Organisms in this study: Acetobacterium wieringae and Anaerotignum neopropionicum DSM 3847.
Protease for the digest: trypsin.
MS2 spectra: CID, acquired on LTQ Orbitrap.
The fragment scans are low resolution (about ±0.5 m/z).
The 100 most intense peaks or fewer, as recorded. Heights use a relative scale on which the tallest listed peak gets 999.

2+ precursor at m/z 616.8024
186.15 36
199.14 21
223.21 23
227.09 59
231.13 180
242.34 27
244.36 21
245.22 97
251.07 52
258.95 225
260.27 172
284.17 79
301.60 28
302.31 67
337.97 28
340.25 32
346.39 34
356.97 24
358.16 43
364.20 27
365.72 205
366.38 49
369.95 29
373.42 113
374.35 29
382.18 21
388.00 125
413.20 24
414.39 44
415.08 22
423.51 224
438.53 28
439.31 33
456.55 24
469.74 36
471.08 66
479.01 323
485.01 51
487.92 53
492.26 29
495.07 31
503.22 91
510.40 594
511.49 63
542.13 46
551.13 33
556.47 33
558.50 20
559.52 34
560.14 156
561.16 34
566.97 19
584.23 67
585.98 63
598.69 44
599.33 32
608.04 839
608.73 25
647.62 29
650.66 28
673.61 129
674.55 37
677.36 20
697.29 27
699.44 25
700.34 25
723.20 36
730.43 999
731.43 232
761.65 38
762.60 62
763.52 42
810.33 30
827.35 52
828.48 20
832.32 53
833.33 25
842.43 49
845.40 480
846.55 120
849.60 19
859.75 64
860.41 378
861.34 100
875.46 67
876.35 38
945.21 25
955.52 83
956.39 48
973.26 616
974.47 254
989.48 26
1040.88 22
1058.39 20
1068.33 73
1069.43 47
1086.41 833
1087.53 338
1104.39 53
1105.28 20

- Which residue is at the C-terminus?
  Lysine [K].

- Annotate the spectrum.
  260.27 (y2 +IK); 373.42 (y3 +I); 510.40 (y4 +H); 673.61 (y5 +Y); 730.43 (y6 +G); 365.72 (y6++); 845.40 (y7 +D); 423.51 (y7++); 258.95 (b2 +(-17.03)-QF); 388.00 (b3 +E); 503.22 (b4 +D); 560.14 (b5 +G); 723.20 (b6 +Y); 860.41 (b7 +H); 973.26 (b8 +I); 1086.41 (b9 +I); 542.13 (b5-H2O); 955.52 (b8-H2O); 231.13 (a2); 608.04 (parent-H2O++); 374.35 (y3 13C); 511.49 (y4 13C); 561.16 (b5 13C); 674.55 (y5 13C); 731.43 (y6 13C); 846.55 (y7 13C); 861.34 (b7 13C); 1087.53 (b9 13C)

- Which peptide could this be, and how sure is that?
  (-17.03)-QFEDGYHIIK
P(correct): 0.99